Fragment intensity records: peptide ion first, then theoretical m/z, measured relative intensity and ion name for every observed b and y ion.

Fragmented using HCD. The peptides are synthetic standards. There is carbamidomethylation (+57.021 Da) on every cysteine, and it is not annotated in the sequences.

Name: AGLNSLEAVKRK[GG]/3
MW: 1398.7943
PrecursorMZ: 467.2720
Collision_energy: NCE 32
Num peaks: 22
129.07 13 b2
242.15 6 b3
261.16 5 y1
273.18 1 y3^2+
322.71 2 y4^2+
356.19 1 b4
358.23 9 y5^2+
417.26 11 y2
422.75 12 y6^2+
479.30 24 y7^2+
522.81 61 y8^2+
545.35 23 y3
556.31 1 b6
579.83 100 y9^2+
636.38 24 y10^2+
644.42 23 y4
664.89 53 y11^2+
715.46 48 y5
844.50 57 y6
957.58 15 y7
1044.62 10 y8
1158.66 3 y9

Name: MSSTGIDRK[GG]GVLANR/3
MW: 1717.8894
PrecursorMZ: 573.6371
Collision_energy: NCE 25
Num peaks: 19
175.12 1 y1
219.08 18 b2
289.16 1 y2
306.11 1 b3
360.20 3 y3
407.16 1 b4
473.28 8 y4
514.31 7 y8^2+
545.77 3 b9^2+
571.82 13 y9^2+
577.27 2 b6
623.81 2 b11^2+
628.37 10 y10^2+
629.37 4 y6
656.88 47 y11^2+
680.36 2 b12^2+
707.40 30 y12^2+
750.92 92 y13^2+
794.43 100 y14^2+

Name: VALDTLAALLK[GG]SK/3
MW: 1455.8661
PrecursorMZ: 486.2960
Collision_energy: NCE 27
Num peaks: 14
171.11 15 b2
234.14 20 y2
295.19 16 y4^2+
476.28 72 y3
500.27 14 b5
589.37 100 y4
613.36 20 b6
643.89 19 y11^2+
684.39 33 b7
702.45 39 y5
755.43 30 b8
773.49 41 y6
844.53 23 y7
957.61 14 y8

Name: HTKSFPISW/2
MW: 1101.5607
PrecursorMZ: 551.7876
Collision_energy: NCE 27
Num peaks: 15
205.10 57 y1
239.11 11 b2
292.13 100 y2
349.68 12 b6^2+
367.21 3 b3
406.23 35 b7^2+
449.74 33 b8^2+
454.24 2 b4
502.27 12 y4
601.31 17 b5
698.36 3 b6
811.45 67 b7
864.46 6 y7
898.48 23 b8
965.51 15 y8

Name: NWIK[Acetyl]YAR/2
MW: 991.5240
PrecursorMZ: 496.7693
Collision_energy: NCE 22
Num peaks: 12
175.12 4 y1
246.16 5 y2
301.13 53 b2
346.71 8 y5^2+
409.22 17 y3
414.21 19 b3
439.75 28 y6^2+
579.32 54 y4
584.32 5 b4
692.41 100 y5
747.38 3 b5
878.49 45 y6

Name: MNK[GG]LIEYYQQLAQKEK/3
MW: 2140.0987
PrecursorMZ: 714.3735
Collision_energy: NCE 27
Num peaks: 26
147.11 3 y1
246.09 4 b2
276.16 2 y2
404.25 3 y3
486.78 2 y8^2+
488.23 7 b3
503.75 1 b7^2+
532.31 2 y4
568.31 4 y9^2+
601.31 5 b4
603.35 8 y5
649.84 7 y10^2+
713.35 1 b10^2+
714.36 100 y11^2+
716.43 7 y6
770.90 15 y12^2+
827.45 25 y13^2+
843.44 3 b6
844.49 8 y7
948.51 16 y14^2+
972.55 6 y8
1005.54 8 y15^2+
1006.50 5 b7
1135.61 3 y9
1169.57 2 b8
1427.72 2 y11

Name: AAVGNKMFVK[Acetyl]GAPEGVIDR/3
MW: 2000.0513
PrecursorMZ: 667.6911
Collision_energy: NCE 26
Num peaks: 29
143.08 7 b2
175.12 5 y1
242.15 4 b3
299.17 7 b4
393.21 57 y7^2+
403.23 4 y3
413.21 1 b5
428.73 5 y8^2+
541.31 1 b6
542.29 5 y10^2+
544.80 6 b10^2+
559.32 15 y5
573.31 13 b11^2+
608.83 5 b12^2+
672.35 3 b7
688.36 5 y6
785.42 100 y7
819.42 10 b8
851.95 2 y15^2+
856.45 6 y8
880.46 18 y16^2+
913.47 40 y9
918.49 13 b9
930.00 12 y17^2+
1083.58 8 y10
1088.59 2 b10
1145.61 3 b11
1182.65 1 y11
1216.65 9 b12

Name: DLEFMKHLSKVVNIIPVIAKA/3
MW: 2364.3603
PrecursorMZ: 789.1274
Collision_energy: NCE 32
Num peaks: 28
218.15 71 y2
229.12 67 b2
289.19 47 y3
358.16 57 b3
402.27 21 y4
505.23 26 b4
598.39 100 y6
615.32 36 b10^2+
636.27 9 b5
664.86 66 b11^2+
711.48 38 y7
714.39 45 b12^2+
771.41 43 b13^2+
801.51 14 y15^2+
824.56 10 y8
827.95 79 b14^2+
865.56 12 y16^2+
884.49 91 b15^2+
933.02 12 b16^2+
938.60 31 y9
982.56 48 b17^2+
1004.61 12 y18^2+
1014.51 22 b8
1037.67 26 y10
1039.10 14 b18^2+
1074.62 17 b19^2+
1101.54 19 b9
1136.74 12 y11

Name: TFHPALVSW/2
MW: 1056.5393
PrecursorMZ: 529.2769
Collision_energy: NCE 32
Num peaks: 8
205.10 92 y1
292.13 100 y2
386.18 79 b3
483.24 4 b4
554.27 24 b5
667.36 53 b6
766.42 37 b7
853.46 18 b8

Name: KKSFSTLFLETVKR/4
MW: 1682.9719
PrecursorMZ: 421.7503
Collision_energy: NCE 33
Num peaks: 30
129.10 41 b2^2+
175.12 46 y1
201.64 2 y3^2+
246.15 2 b4^2+
252.17 13 y4^2+
257.20 5 b2
289.67 1 b5^2+
298.18 4 y7^3+
303.21 18 y2
316.69 12 y5^2+
340.19 2 b6^2+
344.23 3 b3
373.23 53 y6^2+
396.73 2 b7^2+
402.28 17 y3
446.77 98 y7^2+
461.26 3 b12^3+
470.27 3 b8^2+
491.30 3 b4
503.33 70 y4
553.83 6 y9^2+
578.33 4 b5
597.35 3 y10^2+
632.37 100 y5
679.38 11 b6
745.46 48 y6
755.44 2 b13^2+
792.46 3 b7
892.53 18 y7
939.53 2 b8